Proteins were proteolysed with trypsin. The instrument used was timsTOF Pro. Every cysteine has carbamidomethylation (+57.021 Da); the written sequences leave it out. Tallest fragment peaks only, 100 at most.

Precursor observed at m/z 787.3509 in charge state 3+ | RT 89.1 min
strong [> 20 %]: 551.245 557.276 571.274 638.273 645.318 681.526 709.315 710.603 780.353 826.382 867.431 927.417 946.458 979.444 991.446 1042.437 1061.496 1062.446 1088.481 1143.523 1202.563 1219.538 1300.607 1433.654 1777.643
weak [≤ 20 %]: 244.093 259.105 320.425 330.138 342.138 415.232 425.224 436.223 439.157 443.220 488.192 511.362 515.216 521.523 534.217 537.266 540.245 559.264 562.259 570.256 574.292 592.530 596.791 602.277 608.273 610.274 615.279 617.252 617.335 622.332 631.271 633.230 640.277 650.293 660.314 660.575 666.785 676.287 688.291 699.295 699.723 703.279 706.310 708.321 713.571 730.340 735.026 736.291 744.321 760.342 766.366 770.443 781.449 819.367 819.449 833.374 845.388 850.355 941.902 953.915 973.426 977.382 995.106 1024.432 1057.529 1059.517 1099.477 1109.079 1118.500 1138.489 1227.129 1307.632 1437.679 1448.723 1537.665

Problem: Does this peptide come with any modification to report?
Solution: Yes. What should be reported: deamidation on N11 and oxidation on M23.

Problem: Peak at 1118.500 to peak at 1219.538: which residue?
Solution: A gap of 101.038 fits threonine (T), residue mass 101.048.

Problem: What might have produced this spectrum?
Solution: GSGAGIQDFIN(deam)GTVDFAASDAAM(ox)K - 0.98

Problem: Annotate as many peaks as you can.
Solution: y7 at 709.315 | b10 at 946.458 | y9 at 927.417 | y10 at 1042.437 | y8 at 780.353 | b14-18 at 1300.607 | y7-64 at 645.318 | y23-17^2+ at 1143.523 | y6 at 638.273 | b11 at 1061.496 | b13 at 1219.538 | y5 at 551.245 | b15 at 1433.654 | b7 at 571.274 | y22-18^2+ at 1099.477 | int(QD) at 244.093 | y14-17^2+ at 699.295 | y13^2+ at 650.293 | b9 at 833.374 | y10-18 at 1024.432 | b5 at 330.138 | b12 at 1118.500 | y5-17 at 534.217 | y4 at 436.223 | y11-18^2+ at 562.259 | b6 at 443.220